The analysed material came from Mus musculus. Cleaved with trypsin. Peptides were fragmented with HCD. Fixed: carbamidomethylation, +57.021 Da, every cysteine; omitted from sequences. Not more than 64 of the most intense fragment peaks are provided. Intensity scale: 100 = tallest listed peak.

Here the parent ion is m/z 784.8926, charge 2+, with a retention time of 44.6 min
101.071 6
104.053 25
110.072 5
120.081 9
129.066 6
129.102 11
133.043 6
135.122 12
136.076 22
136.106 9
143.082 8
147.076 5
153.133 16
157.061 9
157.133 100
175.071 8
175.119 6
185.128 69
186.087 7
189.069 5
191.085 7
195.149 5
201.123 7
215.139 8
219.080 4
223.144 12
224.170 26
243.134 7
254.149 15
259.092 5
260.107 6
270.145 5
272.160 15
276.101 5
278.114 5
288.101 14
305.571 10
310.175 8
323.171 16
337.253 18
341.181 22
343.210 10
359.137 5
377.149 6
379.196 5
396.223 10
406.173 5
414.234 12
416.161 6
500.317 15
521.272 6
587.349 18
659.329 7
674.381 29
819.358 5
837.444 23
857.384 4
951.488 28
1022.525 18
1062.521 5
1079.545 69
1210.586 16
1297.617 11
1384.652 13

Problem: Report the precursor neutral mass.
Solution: Computed: 1567.771 Da. Method: (m/z − 1.00728) × 2.

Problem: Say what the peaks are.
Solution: 153.133 is y1 +K(+6.02) | 224.170 is y2 +A | 337.253 is y3 +L | 500.317 is y4 +Y | 587.349 is y5 +S | 674.381 is y6 +S | 837.444 is y7 +Y | 951.488 is y8 +N | 1022.525 is y9 +A | 1079.545 is y10 +G | 1210.586 is y11 +M | 1297.617 is y12 +S | 1384.652 is y13 +S | 185.128 is b2 +AL | 272.160 is b3 +S | 135.122 is y1-H2O | 136.106 is y1-NH3 | 1062.521 is y10-NH3 | 254.149 is b3-H2O | 341.181 is b4-H2O | 157.133 is a2 | 101.071 is int GA-CO | 129.066 is int GA | 147.076 is int SS-CO | 157.061 is int SS-H2O | 175.071 is int SS | 186.087 is int AN | 189.069 is int MG | 191.085 is int SM-CO | 201.123 is int LS | 219.080 is int SM | 260.107 is int MGA | 276.101 is int SMG | 278.114 is int NY | 406.173 is int GANY | 104.053 is immonium M | 136.076 is immonium Y

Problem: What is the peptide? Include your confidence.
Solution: ALSSMGANYSSYLAK(+6.02) (very high)

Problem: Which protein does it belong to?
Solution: Troponin T, fast skeletal muscle (Tnnt3, Q9QZ47), residues 160 to 174.